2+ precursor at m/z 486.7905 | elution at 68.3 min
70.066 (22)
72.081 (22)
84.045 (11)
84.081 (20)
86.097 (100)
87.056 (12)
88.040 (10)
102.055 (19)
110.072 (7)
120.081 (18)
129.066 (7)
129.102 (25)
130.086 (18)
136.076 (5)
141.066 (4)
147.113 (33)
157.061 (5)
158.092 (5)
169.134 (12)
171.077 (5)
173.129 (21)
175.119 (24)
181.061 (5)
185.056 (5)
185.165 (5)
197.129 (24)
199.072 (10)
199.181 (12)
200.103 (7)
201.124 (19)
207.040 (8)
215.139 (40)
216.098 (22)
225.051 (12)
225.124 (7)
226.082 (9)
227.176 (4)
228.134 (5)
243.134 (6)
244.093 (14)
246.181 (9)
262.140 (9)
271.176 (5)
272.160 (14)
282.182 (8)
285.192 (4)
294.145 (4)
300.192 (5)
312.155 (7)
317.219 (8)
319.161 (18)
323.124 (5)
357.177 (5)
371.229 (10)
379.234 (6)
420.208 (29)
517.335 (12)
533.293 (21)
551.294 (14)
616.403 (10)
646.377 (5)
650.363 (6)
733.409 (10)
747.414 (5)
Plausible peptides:
1) NELVSLAVK - almost certain
Modifications: none
Elemental formula: C43H77N11O14
Monoisotopic mass: 971.5651 Da
Error: +1.3 ppm
Matched intensity: 45%
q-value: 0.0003
Order not fixed by the main ion series: N1-E2, S5-L6
Annotated peaks: {"L/I immonium": 86.10, "y1": 147.11, "y1-H2O": 129.10, "V immonium": 72.08, "a2": 216.10, "K-NH3 immonium": 84.08, "E immonium": 102.06, "y1-NH3": 130.09, "b2": 244.09, "SLA internal": 272.16, "a1": 87.06, "y5": 517.34, "E-H2O immonium": 84.05, "y6": 616.40, "VSLA internal": 371.23, "b2-H2O": 226.08, "y2": 246.18, "y3": 317.22, "y3-NH3": 300.19, "b3": 357.18}

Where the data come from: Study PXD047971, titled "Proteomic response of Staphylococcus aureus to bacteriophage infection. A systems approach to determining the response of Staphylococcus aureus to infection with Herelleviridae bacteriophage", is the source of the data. In terms of species, the sample is from Staphylococcus aureus. The sample: strain: SA191REV (sequence type 239); material: cells; medium: LB. Proteins were digested with trypsin. Which instrument? Q Exactive HF.